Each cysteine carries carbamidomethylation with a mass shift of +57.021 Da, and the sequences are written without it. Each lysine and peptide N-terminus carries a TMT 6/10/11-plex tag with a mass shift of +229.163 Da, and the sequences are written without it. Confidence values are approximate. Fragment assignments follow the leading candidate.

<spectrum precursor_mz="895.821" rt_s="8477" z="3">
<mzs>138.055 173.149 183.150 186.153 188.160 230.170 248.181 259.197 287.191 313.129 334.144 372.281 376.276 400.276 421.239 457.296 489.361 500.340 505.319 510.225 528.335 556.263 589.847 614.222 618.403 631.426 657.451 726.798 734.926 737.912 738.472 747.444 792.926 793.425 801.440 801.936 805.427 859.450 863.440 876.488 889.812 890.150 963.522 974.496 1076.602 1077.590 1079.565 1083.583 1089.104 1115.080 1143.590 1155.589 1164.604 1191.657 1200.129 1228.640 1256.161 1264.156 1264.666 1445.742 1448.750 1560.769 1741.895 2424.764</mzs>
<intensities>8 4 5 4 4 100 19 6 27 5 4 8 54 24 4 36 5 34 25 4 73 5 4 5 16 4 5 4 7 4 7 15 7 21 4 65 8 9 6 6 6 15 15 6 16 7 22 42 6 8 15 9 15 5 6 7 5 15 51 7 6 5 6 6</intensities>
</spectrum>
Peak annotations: 376.276 -> y1 +K; 505.319 -> y2 +E; 618.403 -> y3 +I; 747.444 -> y4 +E; 876.488 -> y5 +E; 963.522 -> y6 +S; 1076.602 -> y7 +L; 737.912 -> y10^2 +QNR; 801.936 -> y11^2 +Q; 859.450 -> y12^2 +D; 974.496 -> y14^2 +TE; 1079.565 -> y16^2 +PL; 1115.080 -> y17^2 +A; 1143.590 -> y18^2 +G; 1200.129 -> y19^2 +L; 287.191 -> b1 +G; 400.276 -> b2 +L; 457.296 -> b3 +G; 528.335 -> b4 +A; 738.472 -> b6 +PL; 1083.583 -> b9 +TED; 805.427 -> b13^2; 1155.589 -> b19^2; 792.926 -> y11-H2O^2; 793.425 -> y11-NH3^2; 259.197 -> a1; 372.281 -> a2; 500.340 -> a4; 889.812 -> prec-H2O^3; 890.150 -> prec-NH3^3; 556.263 -> int PLTED; 230.170 -> intact tag
Hits:
  GLGAPLTEDQQNRLSEEIEK (confidence 99%)
Mods: only the fixed ones; Theoretical neutral mass: 2684.4387 Da; Intensity explained: 74%; Cleavages seen: 15 of 19; Protein match: TRIO and F-actin-binding protein (TRIOBP, Q9H2D6); Location: 2009-2028; Protein's organism: Homo sapiens; Observed mass: 2684.441 Da

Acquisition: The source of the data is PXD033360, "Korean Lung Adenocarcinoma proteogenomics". In terms of species, the sample is from Homo sapiens. Recorded for this sample: material: lung tissue; clinical group: never-smoker lung adenocarcinoma without EGFR or ALK alteration; extract: tryptic peptides, high-pH reversed-phase fraction, global proteome; fraction: 4. Digest: trypsin. Acquisition details: instrument Q Exactive, fragmentation HCD.